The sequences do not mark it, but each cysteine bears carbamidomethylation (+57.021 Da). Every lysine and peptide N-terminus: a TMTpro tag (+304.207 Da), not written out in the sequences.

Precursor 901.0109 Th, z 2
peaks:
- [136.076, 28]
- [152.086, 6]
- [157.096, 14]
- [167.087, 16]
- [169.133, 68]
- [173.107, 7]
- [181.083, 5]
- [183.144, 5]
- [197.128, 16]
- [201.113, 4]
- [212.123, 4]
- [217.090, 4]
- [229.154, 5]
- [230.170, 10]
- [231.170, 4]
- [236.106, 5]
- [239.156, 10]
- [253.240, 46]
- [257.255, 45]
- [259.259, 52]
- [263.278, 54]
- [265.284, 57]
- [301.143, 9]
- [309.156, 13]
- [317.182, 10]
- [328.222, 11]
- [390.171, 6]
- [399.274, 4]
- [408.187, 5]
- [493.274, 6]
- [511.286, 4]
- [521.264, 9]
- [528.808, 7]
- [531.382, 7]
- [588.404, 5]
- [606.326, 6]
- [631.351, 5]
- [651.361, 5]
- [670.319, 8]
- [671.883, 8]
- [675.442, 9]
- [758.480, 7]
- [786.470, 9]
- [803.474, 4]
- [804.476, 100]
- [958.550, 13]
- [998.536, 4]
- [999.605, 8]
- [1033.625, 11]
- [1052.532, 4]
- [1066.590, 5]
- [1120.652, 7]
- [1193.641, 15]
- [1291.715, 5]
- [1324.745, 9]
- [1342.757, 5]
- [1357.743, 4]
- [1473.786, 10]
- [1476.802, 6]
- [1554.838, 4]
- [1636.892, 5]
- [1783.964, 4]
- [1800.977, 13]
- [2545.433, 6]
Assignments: y2 (231.170), y3 (328.222), b3 (588.404), b4 (675.442), b5-H2O (786.470), b5 (804.476), b7 (958.550), b11-H2O (1324.745), b11 (1342.757), b12 (1473.786)
Candidate peptides:
1) GLLSEPGPSSLMPVL, near certain
Chemical formula: C75[13C]7H138N16[15N]2O24S
Calculated mass: 1800.0028 Da
Error: +2.5 ppm
Matched intensity: 20%
Backbone bonds with an ion: 7 of 14
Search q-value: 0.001
Neutral mass: 1800.007 Da
Cleavage: one end was not made by the enzyme
Order taken from the database: G1-L3, P6-G7, P8-L11, V14-L15

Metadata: In terms of species, the sample is from Cricetulus griseus. Sample conditions: run type: fraction series; strain: CHO-K1 GS; material: cells; extract: tryptic peptides, high pH reversed-phase fraction; fraction: fraction 3. The protein sample was treated with trypsin for digestion. Instrument = timsTOF Pro.